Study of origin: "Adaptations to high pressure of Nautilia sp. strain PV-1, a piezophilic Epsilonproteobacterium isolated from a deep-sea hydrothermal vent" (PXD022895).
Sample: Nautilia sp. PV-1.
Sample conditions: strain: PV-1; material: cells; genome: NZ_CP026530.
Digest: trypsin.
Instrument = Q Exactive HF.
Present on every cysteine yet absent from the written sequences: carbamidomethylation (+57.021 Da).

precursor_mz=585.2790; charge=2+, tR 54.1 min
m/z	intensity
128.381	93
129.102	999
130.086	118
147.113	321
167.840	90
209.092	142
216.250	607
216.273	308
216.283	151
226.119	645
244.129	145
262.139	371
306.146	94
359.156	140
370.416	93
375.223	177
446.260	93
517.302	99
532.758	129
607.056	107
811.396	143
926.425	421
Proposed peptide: DKDMYAALDK - secure
Chemical formula: C50H80N12O18S
Precursor error: +0.0 ppm
Share of listed intensity explained: 69%
Bond coverage: 7 of 9
Order not fixed by the main ion series: D1-K2, M4-Y5
Marked peaks: 129.102 is y1-18; 130.086 is y1-17; 147.113 is y1; 226.119 is b2-18; 244.129 is b2; 262.139 is y2; 306.146 is int. YAA; 359.156 is b3; 375.223 is y3; 446.260 is y4; 517.302 is y5; 811.396 is y7; 926.425 is y8